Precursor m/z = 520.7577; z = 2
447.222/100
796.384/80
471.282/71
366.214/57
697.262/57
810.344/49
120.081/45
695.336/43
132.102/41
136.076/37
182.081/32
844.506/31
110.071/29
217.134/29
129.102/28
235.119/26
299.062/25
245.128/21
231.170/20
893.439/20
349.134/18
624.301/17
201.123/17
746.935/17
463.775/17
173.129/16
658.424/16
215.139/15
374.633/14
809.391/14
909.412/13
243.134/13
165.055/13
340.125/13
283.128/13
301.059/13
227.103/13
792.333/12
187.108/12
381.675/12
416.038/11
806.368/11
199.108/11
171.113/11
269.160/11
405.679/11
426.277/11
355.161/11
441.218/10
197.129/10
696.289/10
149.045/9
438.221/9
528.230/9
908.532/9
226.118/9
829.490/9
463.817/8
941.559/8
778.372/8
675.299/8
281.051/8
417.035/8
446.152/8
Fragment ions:
ion	m/z
H immonium	110.071
F immonium	120.081
y1	132.102
a2	217.134
b2	245.128
y2	269.160
y3	366.214
y8-H2O^2+	438.221
y8^2+	447.222
PTAEE internal	528.230
y5	624.301
b6	675.299
y6	695.336
y7-H2O	778.372
y7	796.384
y8	893.439
b8	909.412
Peptide: FPTAEEPHL
How sure: 99%
Theoretical neutral mass: 1039.4975 Da
Precursor error: +3.3 ppm
Explained intensity: 40%
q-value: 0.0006
Protein match: Arf-GAP with Rho-GAP domain, ANK repeat and PH domain-containing protein 2 (ARAP2, Q8WZ64)
Protein's organism: Homo sapiens

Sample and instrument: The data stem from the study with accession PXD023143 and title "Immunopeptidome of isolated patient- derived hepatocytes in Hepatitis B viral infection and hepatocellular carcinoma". Material from Homo sapiens was analysed. Recorded for this sample: extract: HLA-I bound peptides (immunoprecipitation). Which protease was used? None; the peptides were measured undigested. Which instrument and fragmentation? Orbitrap Fusion Lumos and HCD.